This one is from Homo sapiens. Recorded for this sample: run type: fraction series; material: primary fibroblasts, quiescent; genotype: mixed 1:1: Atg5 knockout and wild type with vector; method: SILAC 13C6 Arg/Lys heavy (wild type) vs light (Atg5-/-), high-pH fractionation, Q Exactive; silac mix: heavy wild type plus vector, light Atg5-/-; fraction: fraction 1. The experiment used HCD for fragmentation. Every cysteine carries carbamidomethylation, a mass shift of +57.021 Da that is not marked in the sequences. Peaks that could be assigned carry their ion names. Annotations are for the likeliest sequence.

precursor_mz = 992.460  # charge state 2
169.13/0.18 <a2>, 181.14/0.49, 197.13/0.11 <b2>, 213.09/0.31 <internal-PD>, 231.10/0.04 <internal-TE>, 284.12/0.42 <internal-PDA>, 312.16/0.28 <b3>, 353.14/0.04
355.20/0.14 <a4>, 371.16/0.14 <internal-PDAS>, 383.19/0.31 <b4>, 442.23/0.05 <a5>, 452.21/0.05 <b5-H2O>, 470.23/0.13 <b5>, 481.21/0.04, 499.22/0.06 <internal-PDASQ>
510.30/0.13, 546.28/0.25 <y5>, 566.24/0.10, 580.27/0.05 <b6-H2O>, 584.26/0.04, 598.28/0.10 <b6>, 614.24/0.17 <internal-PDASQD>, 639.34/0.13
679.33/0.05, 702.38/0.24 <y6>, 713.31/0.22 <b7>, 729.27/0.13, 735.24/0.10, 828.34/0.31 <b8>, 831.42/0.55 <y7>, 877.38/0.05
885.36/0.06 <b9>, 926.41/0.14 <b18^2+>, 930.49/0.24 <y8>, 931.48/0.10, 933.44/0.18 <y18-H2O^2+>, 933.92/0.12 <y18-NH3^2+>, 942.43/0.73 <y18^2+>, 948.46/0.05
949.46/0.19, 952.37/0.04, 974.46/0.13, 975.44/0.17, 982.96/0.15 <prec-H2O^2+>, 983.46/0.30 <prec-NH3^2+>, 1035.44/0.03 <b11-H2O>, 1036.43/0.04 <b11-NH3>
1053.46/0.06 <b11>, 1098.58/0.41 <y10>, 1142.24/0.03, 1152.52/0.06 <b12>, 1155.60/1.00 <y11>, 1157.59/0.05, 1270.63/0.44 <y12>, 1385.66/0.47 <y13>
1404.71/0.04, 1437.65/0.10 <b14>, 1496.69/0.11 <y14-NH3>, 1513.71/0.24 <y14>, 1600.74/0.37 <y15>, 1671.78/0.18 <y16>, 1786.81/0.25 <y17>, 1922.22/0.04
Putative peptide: VPDASQDDGPAVERPSTEL at M+1 - high
Formula: C82H131N23O34; Bond coverage: 14 of 18; From protein: Prostaglandin G/H synthase 1 (PTGS1, P23219); Species: Homo sapiens; Order not fixed by the main ion series: P10-A11, P15-E18